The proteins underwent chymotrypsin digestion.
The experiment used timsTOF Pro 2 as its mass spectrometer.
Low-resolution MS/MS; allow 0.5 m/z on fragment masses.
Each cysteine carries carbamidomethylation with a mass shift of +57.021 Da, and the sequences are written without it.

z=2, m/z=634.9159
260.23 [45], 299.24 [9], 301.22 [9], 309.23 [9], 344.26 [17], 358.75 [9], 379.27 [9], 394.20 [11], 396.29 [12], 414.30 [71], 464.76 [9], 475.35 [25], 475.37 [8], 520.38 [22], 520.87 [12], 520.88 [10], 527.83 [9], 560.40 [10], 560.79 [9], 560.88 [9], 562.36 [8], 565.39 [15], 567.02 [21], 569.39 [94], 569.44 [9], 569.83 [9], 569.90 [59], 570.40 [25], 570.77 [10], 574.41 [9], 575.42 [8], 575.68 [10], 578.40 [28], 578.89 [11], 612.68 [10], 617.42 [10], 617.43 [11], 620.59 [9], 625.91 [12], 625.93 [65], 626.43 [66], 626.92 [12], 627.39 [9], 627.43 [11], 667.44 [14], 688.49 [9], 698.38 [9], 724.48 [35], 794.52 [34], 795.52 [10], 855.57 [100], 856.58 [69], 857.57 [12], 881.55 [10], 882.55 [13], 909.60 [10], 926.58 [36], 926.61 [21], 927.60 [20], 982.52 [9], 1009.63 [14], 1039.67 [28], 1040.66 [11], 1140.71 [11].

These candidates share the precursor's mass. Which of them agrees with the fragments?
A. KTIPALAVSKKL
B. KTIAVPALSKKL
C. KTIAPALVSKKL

It's C: KTIAPALVSKKL.

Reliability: 99%
Fragment ions: 855.57: y8, 569.39: b11++, 414.30: b4, 856.58: y8 iso1, 625.93: precursor-H2O++, 260.23: y2, 926.58: y9, 794.52: b8, 1039.67: y10, 475.35: y4, 520.38: y10++, 344.26: y6++, 565.39: b6-NH3, 1009.63: b10, 396.29: b4-H2O, 1140.71: y11, 1040.66: y10 iso1, 881.55: b9, 909.60: y9-NH3, 795.52: b8 iso1, 574.41: y5